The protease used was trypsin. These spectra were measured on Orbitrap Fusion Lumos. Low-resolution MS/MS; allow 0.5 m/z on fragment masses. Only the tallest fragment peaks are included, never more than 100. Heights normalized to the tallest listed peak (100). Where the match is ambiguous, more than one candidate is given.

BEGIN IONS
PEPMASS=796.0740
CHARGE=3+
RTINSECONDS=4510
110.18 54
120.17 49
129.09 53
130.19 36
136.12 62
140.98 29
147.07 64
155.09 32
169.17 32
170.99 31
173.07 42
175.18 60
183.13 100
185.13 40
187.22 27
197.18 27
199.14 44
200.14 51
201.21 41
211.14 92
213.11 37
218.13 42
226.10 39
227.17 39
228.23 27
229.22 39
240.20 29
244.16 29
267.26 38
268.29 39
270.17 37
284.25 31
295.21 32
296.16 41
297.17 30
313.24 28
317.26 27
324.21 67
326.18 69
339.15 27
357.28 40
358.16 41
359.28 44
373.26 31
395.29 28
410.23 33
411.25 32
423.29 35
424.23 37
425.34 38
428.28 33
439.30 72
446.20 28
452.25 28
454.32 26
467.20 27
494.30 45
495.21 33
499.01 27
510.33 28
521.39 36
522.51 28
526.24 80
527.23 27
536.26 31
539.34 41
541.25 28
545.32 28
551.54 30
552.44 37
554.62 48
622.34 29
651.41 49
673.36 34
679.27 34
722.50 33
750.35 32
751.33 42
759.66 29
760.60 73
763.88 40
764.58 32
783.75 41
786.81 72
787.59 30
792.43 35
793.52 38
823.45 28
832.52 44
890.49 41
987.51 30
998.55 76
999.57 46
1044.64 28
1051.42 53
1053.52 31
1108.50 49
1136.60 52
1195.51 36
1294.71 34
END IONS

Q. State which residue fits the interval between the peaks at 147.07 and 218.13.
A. The gap equals 71.06 and corresponds to alanine (A), which has a residue mass of 71.04.

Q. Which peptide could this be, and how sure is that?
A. IDPIIVAPDGSLSGPGM[Oxidation]AC[Carbamidomethyl]TTVAK, near certain

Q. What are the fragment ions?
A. {"b4": 439.30, "b3": 326.18, "y1": 147.07, "y10": 1051.42, "y1-18": 129.09, "y2-18": 200.14, "b6": 651.41, "y11": 1108.50, "y2": 218.13, "b5": 552.44, "y12": 1195.51, "y6": 679.27, "b7": 722.50, "y7": 750.35, "y3": 317.26}

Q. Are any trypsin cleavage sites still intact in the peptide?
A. Zero.

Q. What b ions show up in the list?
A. b3, b4, b5, b6 and b7.

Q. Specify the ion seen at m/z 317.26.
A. m/z 317.26 is y3: the last 3 residues (VAK), charge 1+.